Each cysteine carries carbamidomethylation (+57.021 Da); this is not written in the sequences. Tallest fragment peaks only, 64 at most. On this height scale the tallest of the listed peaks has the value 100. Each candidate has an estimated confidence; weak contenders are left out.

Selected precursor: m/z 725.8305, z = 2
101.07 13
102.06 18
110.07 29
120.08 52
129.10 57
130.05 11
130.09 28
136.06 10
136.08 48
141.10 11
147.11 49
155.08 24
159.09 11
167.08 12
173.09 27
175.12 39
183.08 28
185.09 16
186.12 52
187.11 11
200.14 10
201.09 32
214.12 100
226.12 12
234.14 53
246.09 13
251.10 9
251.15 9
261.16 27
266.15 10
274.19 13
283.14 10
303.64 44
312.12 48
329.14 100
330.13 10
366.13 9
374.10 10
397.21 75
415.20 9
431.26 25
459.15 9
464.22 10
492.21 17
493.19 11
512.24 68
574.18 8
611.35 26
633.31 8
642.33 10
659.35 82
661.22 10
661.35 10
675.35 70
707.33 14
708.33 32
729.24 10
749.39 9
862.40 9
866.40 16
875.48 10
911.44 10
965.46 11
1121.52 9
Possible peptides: {"EAEM[+15.9949]DSIPMGLNK": "probable, 95%"}
Mods: oxidation on M4
Theoretical neutral mass: 1449.6480 Da
Error: -1.0 ppm
Matched intensity: 28%
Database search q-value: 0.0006
Taxon: Homo sapiens
Neutral mass: 1449.646 Da
Interpreted peaks: y6 at 659.35, y1-H2O at 129.10, y1 at 147.11, b3-H2O at 312.12, b2 at 201.09, b2-H2O at 183.08, y1-NH3 at 130.09, a2 at 173.09, y2 at 261.16, y4 at 431.26, a1 at 102.06, y6-NH3 at 642.33, b3 at 330.13, b4-H2O at 459.15, b5-H2O at 574.18

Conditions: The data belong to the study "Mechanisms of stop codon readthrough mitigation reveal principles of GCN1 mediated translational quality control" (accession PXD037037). The study's record names Caenorhabditis elegans and Homo sapiens. Cleaved with trypsin. Spectra from Q Exactive HF, fragmentation method HCD.